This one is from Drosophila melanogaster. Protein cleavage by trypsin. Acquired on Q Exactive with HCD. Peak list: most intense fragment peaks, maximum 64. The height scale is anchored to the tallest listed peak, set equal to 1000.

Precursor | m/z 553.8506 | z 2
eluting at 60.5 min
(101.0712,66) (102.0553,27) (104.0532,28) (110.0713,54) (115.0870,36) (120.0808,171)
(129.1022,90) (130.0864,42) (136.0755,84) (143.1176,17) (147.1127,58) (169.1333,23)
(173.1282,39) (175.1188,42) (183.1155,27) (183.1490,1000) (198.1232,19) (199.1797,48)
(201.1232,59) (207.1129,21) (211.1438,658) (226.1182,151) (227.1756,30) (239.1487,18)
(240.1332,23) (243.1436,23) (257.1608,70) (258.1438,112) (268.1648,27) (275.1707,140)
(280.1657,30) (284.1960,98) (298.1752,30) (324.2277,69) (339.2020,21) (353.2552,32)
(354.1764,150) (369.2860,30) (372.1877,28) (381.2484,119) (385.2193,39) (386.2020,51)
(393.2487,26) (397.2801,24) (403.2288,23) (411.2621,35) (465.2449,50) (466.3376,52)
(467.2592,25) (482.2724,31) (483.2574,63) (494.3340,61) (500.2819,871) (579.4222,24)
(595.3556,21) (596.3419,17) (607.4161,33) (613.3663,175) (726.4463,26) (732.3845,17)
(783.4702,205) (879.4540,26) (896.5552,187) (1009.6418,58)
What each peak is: y1+ 147.1127, y2+ 275.1707, y3+ 403.2288, y4+ 500.2819, y5+ 613.3663, y6+ 726.4463, y7+ 783.4702, y8+ 896.5552, y9+ 1009.6418, b2+ 211.1438, b3+ 324.2277, b4+ 381.2484, b5+ 494.3340, b6+ 607.4161, y1-H2O+ 129.1022, y1-NH3+ 130.0864, y2-H2O+ 257.1608, y2-NH3+ 258.1438, y3-H2O+ 385.2193, y3-NH3+ 386.2020, y4-H2O+ 482.2724, y4-NH3+ 483.2574, y5-NH3+ 596.3419, a2+ 183.1490, a4+ 353.2552, a5+ 466.3376, a6+ 579.4222, int PQ-CO 198.1232, int LL-CO 199.1797, int PQ 226.1182, int LL 227.1756, int LLG 284.1960, int LPQ 339.2020, int PQQ 354.1764, int LLGI 397.2801, int LPQQ 467.2592, imm. Q 101.0712
Possible sequences:
  PLLGILPQQK [very high]
Precursor error: +0.6 ppm
Share of listed intensity explained: 83%
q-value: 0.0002
Protein's organism: Drosophila melanogaster
Observed mass: 1105.687 Da
Peptide ends: one end was not made by the enzyme
Stretches of unproven order: none